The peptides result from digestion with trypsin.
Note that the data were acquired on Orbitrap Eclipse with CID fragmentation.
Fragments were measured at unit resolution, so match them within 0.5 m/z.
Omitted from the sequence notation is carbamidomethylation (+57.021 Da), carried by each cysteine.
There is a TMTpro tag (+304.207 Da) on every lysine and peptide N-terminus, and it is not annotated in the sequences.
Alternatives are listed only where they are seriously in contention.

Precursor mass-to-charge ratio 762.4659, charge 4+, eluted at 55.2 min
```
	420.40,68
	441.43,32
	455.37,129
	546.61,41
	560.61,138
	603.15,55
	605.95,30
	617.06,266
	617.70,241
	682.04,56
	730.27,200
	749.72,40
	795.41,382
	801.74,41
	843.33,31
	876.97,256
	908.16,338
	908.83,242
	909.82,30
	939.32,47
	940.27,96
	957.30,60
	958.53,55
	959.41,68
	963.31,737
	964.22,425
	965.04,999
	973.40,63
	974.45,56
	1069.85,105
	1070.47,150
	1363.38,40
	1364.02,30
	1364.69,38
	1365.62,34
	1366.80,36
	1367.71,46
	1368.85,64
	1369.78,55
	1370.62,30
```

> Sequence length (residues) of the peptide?
16 amino acid residues.

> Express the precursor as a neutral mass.
The neutral mass is 3045.834 Da, from (m/z − 1.00728) × 4.

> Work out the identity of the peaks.
- b1, 420.40
- b3^2, 455.37
- b5^2, 560.61
- y10^3, 605.95
- b6^2, 617.06
- y5^2, 617.70
- y6^2, 682.04
- b8^2, 730.27
- y8^2, 795.41
- b10^2, 843.33
- y15^3, 876.97
- y10^2, 908.16
- y11^2, 965.04
- y13^2, 1069.85

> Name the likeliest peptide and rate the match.
DGKPLLPEPEEKPKPR
How sure: high, 99%

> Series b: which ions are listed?
b1, b3, b5, b6, b8 and b10.

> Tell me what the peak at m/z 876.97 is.
m/z: 876.97 | Ion: y15^3 | Description: the last 15 residues (GKPLLPEPEEKPKPR), charge 3+

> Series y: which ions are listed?
y5, y6, y8, y10, y11, y13 and y15.